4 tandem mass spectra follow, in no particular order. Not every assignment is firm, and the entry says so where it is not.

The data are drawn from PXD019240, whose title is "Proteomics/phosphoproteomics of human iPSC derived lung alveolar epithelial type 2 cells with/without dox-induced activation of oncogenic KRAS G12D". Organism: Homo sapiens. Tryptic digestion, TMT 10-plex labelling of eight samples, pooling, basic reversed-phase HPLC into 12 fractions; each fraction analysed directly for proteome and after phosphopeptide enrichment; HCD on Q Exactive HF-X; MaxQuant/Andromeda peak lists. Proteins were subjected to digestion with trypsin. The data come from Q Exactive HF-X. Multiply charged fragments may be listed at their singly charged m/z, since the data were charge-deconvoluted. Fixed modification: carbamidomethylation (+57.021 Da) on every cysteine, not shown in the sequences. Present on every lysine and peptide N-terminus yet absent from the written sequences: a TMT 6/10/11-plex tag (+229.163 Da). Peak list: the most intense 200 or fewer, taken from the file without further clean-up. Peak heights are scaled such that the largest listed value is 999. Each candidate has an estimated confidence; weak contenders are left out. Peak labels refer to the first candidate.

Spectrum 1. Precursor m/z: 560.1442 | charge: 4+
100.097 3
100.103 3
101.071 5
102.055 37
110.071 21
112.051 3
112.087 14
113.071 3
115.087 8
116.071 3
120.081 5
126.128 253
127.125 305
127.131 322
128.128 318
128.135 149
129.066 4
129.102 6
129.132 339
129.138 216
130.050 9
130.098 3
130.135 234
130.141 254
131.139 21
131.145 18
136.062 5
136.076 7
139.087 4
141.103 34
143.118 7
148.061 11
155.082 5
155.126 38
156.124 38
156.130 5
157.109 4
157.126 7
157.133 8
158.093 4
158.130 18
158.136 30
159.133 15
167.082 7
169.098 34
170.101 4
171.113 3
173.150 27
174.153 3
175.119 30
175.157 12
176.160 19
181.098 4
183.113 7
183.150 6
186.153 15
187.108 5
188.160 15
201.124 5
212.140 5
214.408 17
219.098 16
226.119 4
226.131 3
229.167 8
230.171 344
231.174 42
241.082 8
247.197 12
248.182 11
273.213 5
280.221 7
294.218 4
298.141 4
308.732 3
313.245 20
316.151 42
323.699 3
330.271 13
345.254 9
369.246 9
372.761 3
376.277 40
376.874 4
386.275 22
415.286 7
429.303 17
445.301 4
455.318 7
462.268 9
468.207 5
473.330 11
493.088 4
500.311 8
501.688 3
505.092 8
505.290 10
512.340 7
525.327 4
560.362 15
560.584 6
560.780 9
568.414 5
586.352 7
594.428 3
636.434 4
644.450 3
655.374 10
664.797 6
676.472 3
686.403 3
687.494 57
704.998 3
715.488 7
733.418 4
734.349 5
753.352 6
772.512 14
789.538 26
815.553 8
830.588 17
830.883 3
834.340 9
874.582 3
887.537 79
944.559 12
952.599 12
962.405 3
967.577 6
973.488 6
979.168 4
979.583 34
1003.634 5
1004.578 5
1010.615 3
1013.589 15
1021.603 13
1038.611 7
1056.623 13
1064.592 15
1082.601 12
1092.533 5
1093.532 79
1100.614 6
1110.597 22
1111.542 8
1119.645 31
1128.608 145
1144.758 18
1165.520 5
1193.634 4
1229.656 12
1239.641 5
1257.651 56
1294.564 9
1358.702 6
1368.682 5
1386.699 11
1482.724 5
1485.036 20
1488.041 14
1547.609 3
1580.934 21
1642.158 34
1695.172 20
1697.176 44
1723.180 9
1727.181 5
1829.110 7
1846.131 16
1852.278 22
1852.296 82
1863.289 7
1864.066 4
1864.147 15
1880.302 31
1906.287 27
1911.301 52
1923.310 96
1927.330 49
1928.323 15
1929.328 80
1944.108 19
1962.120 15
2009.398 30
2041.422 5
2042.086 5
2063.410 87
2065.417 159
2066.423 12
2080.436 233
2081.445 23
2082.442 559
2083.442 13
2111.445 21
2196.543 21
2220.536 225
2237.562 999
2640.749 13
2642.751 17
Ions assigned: [(2237.562, "prec"), (230.171, "tag ion"), (129.132, "reporter ion"), (127.131, "reporter ion"), (128.128, "reporter ion"), (127.125, "reporter ion"), (130.141, "reporter ion"), (126.128, "reporter ion"), (130.135, "reporter ion"), (129.138, "reporter ion"), (128.135, "reporter ion"), (1852.296, "y_8"), (231.174, "tag ion 13C"), (376.277, "y_1"), (1642.158, "y_6"), (386.275, "b_1"), (131.139, "reporter ion"), (131.145, "reporter ion"), (830.588, "y_3"), (112.087, "Imm-R-NH3"), (568.414, "a_3"), (594.428, "y_4++")]
Possible identities:
  RPLPKKPKK	probable, 90%

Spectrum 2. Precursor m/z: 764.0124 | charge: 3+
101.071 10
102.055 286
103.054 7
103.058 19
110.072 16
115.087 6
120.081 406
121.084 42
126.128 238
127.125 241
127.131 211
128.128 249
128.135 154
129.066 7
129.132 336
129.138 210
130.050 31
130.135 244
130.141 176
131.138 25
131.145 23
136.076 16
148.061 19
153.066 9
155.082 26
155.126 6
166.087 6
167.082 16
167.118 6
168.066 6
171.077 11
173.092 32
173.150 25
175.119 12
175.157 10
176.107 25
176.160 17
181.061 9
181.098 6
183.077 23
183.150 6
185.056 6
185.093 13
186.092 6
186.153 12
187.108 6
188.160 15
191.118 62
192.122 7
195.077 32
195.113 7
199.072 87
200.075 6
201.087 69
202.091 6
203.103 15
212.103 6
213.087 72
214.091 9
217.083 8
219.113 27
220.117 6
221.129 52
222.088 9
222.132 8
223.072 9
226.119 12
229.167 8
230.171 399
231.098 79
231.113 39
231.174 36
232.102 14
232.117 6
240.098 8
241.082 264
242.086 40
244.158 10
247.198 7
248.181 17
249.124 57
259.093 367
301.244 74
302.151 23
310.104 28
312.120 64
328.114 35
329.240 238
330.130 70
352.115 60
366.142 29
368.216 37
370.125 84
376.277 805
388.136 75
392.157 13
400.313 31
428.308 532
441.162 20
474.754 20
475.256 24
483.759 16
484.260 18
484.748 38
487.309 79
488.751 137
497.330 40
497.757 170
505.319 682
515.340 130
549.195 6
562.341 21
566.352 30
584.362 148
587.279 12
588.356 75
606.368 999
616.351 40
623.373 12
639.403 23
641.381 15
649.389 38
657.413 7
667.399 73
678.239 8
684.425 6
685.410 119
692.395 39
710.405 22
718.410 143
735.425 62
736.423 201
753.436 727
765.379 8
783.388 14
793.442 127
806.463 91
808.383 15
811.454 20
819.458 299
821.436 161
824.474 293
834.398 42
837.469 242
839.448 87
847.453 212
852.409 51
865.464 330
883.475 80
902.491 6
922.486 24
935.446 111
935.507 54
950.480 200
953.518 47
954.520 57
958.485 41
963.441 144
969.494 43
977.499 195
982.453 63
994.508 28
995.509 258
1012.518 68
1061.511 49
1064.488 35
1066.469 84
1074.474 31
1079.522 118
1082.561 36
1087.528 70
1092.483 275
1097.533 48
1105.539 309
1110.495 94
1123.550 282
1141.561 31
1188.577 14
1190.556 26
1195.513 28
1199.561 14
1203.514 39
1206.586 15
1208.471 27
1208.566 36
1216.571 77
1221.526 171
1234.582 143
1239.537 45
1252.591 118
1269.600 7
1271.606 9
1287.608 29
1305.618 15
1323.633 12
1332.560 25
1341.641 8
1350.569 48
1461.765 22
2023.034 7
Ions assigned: [(606.368, "y_3"), (376.277, "y_1"), (753.436, "y_4"), (505.319, "y_2"), (428.308, "b_2"), (120.081, "Imm-F"), (230.171, "tag ion"), (259.093, "EE internal"), (129.132, "reporter ion"), (824.474, "y_5"), (102.055, "Imm-E"), (241.082, "EE-H2O internal"), (128.128, "reporter ion"), (130.135, "reporter ion"), (127.125, "reporter ion"), (126.128, "reporter ion"), (329.240, "b_1"), (127.131, "reporter ion"), (129.138, "reporter ion"), (130.141, "reporter ion"), (128.135, "reporter ion"), (584.362, "b_4-H3PO4"), (515.340, "b_3"), (685.410, "b_5-H3PO4"), (1110.495, "b_8-H3PO4"), (806.463, "y_5-H2O"), (370.125, "EEE-H2O internal"), (231.098, "TE internal"), (487.309, "y_2-H2O"), (588.356, "y_3-H2O"), (388.136, "EEE internal"), (301.244, "a_1"), (213.087, "TE-H2O internal"), (330.130, "EEA internal"), (201.087, "EA internal"), (312.120, "EEA-H2O internal"), (735.425, "y_4-H2O"), (191.118, "AF-CO internal"), (954.520, "y_6 13C"), (249.124, "FT internal"), (935.507, "y_6-H2O"), (221.129, "FT-CO internal"), (852.409, "b_6-H3PO4"), (953.518, "y_6"), (1239.537, "b_9-H3PO4"), (121.084, "Imm-F 13C"), (497.330, "b_3-H2O"), (242.086, "EE-H2O internal 13C"), (231.113, "FT-H2O internal"), (368.216, "y_4-H2O++"), (1082.561, "y_7"), (231.174, "tag ion 13C"), (173.092, "EA-CO internal"), (400.313, "a_2"), (219.113, "AF internal"), (1208.471, "b_8"), (131.138, "reporter ion"), (183.077, "EA-H2O internal"), (131.145, "reporter ion"), (103.058, "Imm-E 13C"), (203.103, "TE-CO internal"), (232.102, "TE internal 13C"), (783.388, "b_5"), (244.158, "y_2-H2O++"), (214.091, "TE-H2O internal 13C"), (222.132, "FT-CO internal 13C"), (192.122, "AF-CO internal 13C"), (232.117, "FT-H2O internal 13C"), (220.117, "AF internal 13C"), (187.108, "VS internal"), (202.091, "EA internal 13C")]
Possible identities:
  VVSS(+79.97)TS(+79.97)EEEEAFTEK	favoured, 65%
  VVSST(+79.97)S(+79.97)EEEEAFTEK	outside chance, 25%

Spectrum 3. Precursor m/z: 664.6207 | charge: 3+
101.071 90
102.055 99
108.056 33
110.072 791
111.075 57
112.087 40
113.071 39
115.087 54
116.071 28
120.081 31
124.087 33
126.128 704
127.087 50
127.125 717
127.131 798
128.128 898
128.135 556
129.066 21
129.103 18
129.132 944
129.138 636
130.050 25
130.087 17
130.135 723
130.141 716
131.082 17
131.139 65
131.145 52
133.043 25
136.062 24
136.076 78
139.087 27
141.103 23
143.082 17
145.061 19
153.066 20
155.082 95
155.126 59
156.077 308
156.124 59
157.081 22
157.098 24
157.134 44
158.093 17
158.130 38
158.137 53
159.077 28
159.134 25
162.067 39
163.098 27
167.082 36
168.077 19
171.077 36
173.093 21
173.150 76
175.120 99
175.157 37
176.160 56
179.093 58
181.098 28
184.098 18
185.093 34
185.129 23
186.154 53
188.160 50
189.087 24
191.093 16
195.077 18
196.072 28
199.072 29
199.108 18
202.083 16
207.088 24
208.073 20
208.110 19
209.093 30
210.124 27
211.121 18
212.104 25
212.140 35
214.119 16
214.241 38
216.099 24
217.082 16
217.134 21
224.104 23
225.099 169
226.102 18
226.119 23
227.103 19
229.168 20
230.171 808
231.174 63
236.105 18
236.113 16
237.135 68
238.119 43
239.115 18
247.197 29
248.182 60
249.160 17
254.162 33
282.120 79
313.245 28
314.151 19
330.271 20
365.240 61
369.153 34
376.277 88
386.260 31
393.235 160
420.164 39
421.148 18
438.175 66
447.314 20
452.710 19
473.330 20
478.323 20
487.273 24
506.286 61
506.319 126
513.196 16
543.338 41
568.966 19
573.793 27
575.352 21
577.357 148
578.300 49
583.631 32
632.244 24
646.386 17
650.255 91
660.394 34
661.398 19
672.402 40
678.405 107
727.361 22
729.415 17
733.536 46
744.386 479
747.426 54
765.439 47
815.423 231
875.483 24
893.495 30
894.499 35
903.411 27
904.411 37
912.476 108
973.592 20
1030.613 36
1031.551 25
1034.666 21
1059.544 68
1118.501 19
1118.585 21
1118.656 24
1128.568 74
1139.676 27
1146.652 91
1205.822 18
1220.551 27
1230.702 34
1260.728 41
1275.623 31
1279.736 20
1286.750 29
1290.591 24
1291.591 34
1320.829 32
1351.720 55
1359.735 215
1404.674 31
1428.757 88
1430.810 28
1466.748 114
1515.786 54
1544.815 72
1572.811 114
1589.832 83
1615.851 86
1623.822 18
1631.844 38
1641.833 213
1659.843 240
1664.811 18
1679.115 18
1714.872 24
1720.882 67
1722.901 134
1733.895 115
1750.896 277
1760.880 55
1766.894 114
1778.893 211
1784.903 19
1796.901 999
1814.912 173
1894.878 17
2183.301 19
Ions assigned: [(129.132, "reporter ion"), (128.128, "reporter ion"), (230.171, "tag ion"), (127.131, "reporter ion"), (110.072, "Imm-H"), (130.135, "reporter ion"), (127.125, "reporter ion"), (130.141, "reporter ion"), (126.128, "reporter ion"), (129.138, "reporter ion"), (128.135, "reporter ion"), (156.077, "y_1"), (225.099, "y_2-H3PO4"), (393.235, "b_1"), (577.357, "b_3"), (506.319, "b_2"), (678.405, "b_4"), (1146.652, "b_8"), (101.071, "Imm-Q"), (282.120, "y_3-H3PO4"), (136.076, "Imm-Y"), (131.139, "reporter ion"), (231.174, "tag ion 13C"), (365.240, "a_1"), (111.075, "Imm-H 13C"), (747.426, "b_5-H2O"), (131.145, "reporter ion"), (765.439, "b_5"), (112.087, "Imm-R-NH3"), (660.394, "b_4-H2O"), (369.153, "y_4-H3PO4"), (893.495, "b_6"), (875.483, "b_6-H2O"), (1118.656, "a_8"), (157.081, "y_1 13C"), (478.323, "a_2"), (661.398, "b_4-H2O 13C"), (226.102, "y_2-H3PO4 13C")]
Possible identities:
  YLATSQPRPDS(+79.97)SGS(+79.97)H	probable, 85%
  YLATSQPRPDS(+79.97)S(+79.97)GSH	outside chance, 5%
  YLATSQPRPDSS(+79.97)GS(+79.97)H	outside chance, 5%

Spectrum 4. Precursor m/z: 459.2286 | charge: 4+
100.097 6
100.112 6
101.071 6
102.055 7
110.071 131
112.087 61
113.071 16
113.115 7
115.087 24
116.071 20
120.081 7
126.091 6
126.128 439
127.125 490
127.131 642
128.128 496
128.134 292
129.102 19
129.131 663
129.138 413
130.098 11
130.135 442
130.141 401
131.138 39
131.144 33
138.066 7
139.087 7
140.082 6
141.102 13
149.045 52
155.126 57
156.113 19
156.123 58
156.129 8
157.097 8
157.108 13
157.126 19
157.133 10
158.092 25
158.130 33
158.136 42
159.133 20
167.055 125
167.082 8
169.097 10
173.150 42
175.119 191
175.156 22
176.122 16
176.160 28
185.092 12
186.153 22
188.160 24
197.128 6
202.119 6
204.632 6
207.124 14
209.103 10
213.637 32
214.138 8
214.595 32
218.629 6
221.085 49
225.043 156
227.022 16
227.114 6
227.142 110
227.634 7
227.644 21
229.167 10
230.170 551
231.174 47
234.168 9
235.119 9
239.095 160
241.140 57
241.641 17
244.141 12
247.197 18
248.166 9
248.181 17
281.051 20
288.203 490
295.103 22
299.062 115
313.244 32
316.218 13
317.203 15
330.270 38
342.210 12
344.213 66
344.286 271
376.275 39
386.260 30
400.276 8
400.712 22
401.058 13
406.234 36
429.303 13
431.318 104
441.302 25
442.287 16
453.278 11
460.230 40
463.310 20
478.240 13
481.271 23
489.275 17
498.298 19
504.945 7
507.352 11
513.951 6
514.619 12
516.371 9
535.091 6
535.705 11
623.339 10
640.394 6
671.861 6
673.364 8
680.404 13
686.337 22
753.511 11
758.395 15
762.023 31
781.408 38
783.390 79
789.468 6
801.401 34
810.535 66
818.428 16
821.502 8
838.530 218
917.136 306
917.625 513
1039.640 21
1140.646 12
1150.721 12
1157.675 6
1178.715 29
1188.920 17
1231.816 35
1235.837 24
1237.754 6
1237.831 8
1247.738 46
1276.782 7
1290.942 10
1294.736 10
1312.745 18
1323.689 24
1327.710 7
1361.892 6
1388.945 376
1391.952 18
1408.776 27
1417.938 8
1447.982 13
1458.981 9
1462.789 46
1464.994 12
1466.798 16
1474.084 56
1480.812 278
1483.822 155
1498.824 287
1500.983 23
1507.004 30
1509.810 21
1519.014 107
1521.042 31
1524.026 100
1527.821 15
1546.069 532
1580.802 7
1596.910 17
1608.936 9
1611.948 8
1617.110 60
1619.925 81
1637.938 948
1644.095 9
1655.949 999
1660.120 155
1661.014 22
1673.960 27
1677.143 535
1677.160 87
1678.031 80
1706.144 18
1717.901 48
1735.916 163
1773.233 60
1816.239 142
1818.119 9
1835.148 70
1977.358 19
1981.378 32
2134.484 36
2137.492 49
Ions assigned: [(129.131, "reporter ion"), (127.131, "reporter ion"), (230.170, "tag ion"), (128.128, "reporter ion"), (127.125, "reporter ion"), (130.135, "reporter ion"), (126.128, "reporter ion"), (129.138, "reporter ion"), (130.141, "reporter ion"), (128.134, "reporter ion"), (838.530, "b_3"), (175.119, "y_1"), (110.071, "Imm-H"), (810.535, "a_3"), (344.213, "b_1"), (112.087, "Imm-R-NH3"), (241.140, "b_2++"), (231.174, "tag ion 13C"), (1247.738, "b_7-H3PO4"), (131.138, "reporter ion"), (781.408, "b_9-H3PO4++"), (131.144, "reporter ion"), (1178.715, "b_6"), (158.092, "y_1-NH3"), (481.271, "b_2"), (241.641, "b_2++ 13C"), (176.122, "y_1 13C"), (157.108, "y_1-H2O"), (316.218, "a_1"), (1150.721, "a_6"), (244.141, "y_2-H3PO4"), (453.278, "a_2"), (673.364, "b_7++"), (821.502, "b_3-NH3"), (1327.710, "b_7-H2O"), (120.081, "Imm-F")]
Possible identities:
  NHKPSRS(+79.97)FS(+79.97)R	favoured, 75%
  NHKPS(+79.97)RSFS(+79.97)R	outside chance, 10%
  other	outside chance, 15%